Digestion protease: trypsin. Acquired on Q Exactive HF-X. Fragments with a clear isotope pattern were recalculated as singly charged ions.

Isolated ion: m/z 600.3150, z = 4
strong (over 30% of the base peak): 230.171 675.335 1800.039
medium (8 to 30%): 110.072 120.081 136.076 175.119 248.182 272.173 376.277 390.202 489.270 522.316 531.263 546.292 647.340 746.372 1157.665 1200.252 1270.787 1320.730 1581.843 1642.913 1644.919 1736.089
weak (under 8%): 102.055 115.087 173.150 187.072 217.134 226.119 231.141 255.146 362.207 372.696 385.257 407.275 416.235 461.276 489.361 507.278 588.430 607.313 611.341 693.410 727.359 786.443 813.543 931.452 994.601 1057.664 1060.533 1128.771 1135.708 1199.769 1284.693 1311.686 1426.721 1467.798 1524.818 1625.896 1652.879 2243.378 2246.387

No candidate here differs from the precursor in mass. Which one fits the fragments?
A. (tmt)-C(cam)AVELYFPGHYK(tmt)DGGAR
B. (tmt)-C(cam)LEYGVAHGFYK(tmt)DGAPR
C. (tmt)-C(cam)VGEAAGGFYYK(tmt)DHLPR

Which one? C, (tmt)-C(cam)VGEAAGGFYYK(tmt)DHLPR. Matches (b and y ions) = 2 for A, 3 for B and 17 for C.

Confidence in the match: 99%
Marked peaks:
* 102.055 = imm(E)
* 110.072 = imm(H)
* 120.081 = imm(F)
* 136.076 = imm(Y)
* 175.119 = y1
* 187.072 = int(GE)
* 230.171 = intact tag
* 255.146 = y2-NH3
* 272.173 = y2
* 362.207 = a1
* 385.257 = y3
* 390.202 = b1
* 461.276 = a2
* 489.270 = b2
* 522.316 = y4
* 546.292 = b3
* 647.340 = a4
* 675.335 = b4
* 746.372 = b5
* 931.452 = b8
* 994.601 = y6
* 1157.665 = y7
* 1320.730 = y8
* 1467.798 = y9
* 1524.818 = y10
* 1581.843 = y11
* 1652.879 = y12